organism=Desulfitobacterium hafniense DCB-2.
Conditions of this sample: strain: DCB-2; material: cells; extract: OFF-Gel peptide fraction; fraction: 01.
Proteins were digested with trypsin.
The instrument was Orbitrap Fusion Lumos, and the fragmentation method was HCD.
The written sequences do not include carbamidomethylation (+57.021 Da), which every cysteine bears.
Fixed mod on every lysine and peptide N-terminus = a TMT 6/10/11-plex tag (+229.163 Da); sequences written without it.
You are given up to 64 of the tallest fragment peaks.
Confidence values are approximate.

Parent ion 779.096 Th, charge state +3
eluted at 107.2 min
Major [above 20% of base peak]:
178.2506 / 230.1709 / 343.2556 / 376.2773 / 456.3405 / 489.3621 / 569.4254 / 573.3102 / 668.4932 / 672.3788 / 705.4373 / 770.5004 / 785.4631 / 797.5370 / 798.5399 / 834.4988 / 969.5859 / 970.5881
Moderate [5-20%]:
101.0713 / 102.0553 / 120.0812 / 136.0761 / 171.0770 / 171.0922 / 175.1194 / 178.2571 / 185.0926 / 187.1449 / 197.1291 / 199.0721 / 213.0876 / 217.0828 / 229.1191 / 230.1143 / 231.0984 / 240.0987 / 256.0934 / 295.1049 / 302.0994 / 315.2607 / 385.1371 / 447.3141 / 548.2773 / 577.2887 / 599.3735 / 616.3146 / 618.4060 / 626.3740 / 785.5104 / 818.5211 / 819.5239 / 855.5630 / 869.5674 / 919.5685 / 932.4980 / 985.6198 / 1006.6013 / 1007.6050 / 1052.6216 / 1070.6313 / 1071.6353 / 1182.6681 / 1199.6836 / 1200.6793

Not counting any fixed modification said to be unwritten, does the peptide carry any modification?
Yes, as follows: oxidation on M6 and oxidation on M14.

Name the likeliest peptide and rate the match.
LDDVLM(ox)ENNIVPTM(ox)IK
Conf.: almost certain
Close rivals: -

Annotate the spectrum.
102.06 [E immonium], 230.17 [whole tag], 315.26 [a1], 343.26 [b1], 376.28 [y1], 489.36 [y2], 573.31 [b3], 672.38 [b4], 770.50 [y5-64], 785.46 [b5], 834.50 [y5], 869.57 [y6-64], 932.50 [b6]
Likely co-fragmented peptide: IILVEGDTEQSTLSELK/3 at m/z 778.45, with 456.34 [b2], 569.43 [b3], 618.41 [y3], 668.49 [b4], 705.44 [y4], 797.54 [b5], 818.52 [y5], 919.57 [y6], 969.59 [b7], 1006.60 [y7], 1070.63 [b8], 1199.68 [b9]